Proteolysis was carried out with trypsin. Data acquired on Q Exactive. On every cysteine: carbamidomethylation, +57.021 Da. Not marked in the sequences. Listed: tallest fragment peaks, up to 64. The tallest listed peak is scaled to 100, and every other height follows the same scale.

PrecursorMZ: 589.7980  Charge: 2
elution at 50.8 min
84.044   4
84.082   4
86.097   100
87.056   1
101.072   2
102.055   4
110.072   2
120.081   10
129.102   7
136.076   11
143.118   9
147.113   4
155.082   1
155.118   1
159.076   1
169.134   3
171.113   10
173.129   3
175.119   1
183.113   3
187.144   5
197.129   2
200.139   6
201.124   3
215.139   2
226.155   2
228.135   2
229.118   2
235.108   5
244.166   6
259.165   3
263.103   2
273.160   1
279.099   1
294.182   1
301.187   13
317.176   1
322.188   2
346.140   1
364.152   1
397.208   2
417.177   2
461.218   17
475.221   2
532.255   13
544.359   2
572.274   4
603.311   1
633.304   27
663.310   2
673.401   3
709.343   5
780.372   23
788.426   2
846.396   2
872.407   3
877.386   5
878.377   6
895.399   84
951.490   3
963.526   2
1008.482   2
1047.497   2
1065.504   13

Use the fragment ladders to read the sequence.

For precursor m/z 589.7980 and charge 2+: neutral mass 1177.581 Da.

y series (read from the C-terminus; start 19.018, water plus a proton):
y1 147.113: +128.095 = K
y2 244.166: +97.053 = P
y3 301.187: +57.021 = G
y4 461.218: +160.031 = C(+57.02)
y5 532.255: +71.037 = A
y6 633.304: +101.049 = T
y7 780.372: +147.068 = F
y8 895.399: +115.027 = a gap consistent with D
y9 1008.482: +113.083 = L/I
y10 1065.504: +57.022 = G
Whole peptide (MH+) minus the last y ion: 113.08 = L/I

From these steps alone: LGL[115.027]FTACGPK. Leu and Ile weigh the same, so both are written L.

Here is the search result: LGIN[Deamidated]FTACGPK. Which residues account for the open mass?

Gap 115.027 -> N[Deamidated] (115.027)
Whole peptide: calculated 1177.580 Da, measured 1177.581.

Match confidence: 0.99
Fragment assignments: {"immonium K-NH3": 84.082, "immonium L/I": 86.097, "immonium F": 120.081, "y1-H2O": 129.102, "a2": 143.118, "y1": 147.113, "GP internal": 155.082, "b2": 171.113, "IN[Deamidated]-CO internal": 201.124, "y2-H2O": 226.155, "IN[Deamidated] internal": 229.118, "N[Deamidated]F-CO internal": 235.108, "y2": 244.166, "N[Deamidated]F internal": 263.103, "y3": 301.187, "N[Deamidated]FT-H2O internal": 346.140, "N[Deamidated]FT internal": 364.152, "y4": 461.218, "y5": 532.255, "y6": 633.304, "y7": 780.372, "y8-H2O": 877.386, "y8-NH3": 878.377, "y8": 895.399, "y9": 1008.482, "y10-H2O": 1047.497, "y10": 1065.504}